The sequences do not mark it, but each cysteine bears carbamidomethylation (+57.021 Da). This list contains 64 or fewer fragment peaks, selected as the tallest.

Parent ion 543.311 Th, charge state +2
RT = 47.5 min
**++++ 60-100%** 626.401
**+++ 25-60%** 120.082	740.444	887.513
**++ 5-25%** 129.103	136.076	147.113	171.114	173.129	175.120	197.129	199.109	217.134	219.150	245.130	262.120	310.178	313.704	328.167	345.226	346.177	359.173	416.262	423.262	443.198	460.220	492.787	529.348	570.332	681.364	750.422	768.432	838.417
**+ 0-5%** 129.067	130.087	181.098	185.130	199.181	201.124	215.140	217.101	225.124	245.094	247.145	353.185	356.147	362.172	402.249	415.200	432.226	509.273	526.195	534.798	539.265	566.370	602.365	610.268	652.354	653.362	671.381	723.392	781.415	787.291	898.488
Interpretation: TPFNPLAGLR - 99%
Mods: none; Formula: C50H80N14O13; Theoretical neutral mass: 1084.6029 Da; Explained intensity: 66%; Bonds covered: 8 of 9; Source protein: 1-acylglycerol-3-phosphate O-acyltransferase ABHD5 (ABHD5, Q8WTS1); Taxon: Homo sapiens
Peaks accounted for: y1 = 175.120, y3 = 345.226, y4 = 416.262, y5 = 529.348, y6 = 626.401, y6 2+ = 313.704, y7 = 740.444, y8 = 887.513, y9 2+ = 492.787, b2 = 199.109, b3 = 346.177, b4 = 460.220, b2-H2O = 181.098, b3-H2O = 328.167, b4-NH3 = 443.198, b5-H2O = 539.265, b6-H2O = 652.354, b7-H2O = 723.392, a2 = 171.114, a4 = 432.226, precursor-NH3 2+ = 534.798, internal-AG = 129.067, internal-LA = 185.130, internal-PF-CO = 217.134, internal-PF = 245.130, internal-FN = 262.120, internal-PFN = 359.173, imm. F = 120.082

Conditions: organism=Homo sapiens. Fragmentation was done with HCD.